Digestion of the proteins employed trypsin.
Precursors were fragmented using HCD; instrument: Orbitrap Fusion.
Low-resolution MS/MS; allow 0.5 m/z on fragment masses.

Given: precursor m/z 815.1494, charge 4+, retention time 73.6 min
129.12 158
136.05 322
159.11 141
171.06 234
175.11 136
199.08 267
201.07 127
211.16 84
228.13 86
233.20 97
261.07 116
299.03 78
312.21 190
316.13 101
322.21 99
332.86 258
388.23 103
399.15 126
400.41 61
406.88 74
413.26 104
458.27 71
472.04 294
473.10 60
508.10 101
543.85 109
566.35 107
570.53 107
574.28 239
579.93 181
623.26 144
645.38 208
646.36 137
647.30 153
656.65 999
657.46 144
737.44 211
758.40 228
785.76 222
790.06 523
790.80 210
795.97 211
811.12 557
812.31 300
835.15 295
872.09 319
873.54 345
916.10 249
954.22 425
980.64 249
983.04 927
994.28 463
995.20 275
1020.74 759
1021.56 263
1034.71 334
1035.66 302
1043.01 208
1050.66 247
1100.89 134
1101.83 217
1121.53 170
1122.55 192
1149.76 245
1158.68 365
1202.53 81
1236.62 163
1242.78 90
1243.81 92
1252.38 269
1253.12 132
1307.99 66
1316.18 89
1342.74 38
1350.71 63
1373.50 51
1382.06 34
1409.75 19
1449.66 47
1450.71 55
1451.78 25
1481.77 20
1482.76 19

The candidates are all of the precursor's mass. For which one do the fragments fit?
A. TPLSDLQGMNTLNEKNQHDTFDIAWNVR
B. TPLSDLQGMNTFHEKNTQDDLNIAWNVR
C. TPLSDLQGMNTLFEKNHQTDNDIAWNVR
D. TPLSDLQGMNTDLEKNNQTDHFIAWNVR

A, that is, TPLSDLQGMNTLNEKNQHDTFDIAWNVR. b and y ions with a match: 28 for A, 23 for B, 25 for C and 22 for D.

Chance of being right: 0.99
What each peak is:
mz,ion
983.04,y25+++
1020.74,y8+
994.28,y16++
954.22,y24+++
873.54,y7+
1252.38,y21++
199.08,b2+
1021.56,y8+ isotope
1050.66,y17++
574.28,y4+
171.06,a2+
758.40,y6+
737.44,b7-H2O+
795.97,b21+++
645.38,y5+
312.21,b3+
1121.53,y9+
1236.62,y10+
159.11,imm. W
175.11,y1+
399.15,b4+
388.23,y3+
1316.18,y22++
406.88,b8++
1342.74,b24++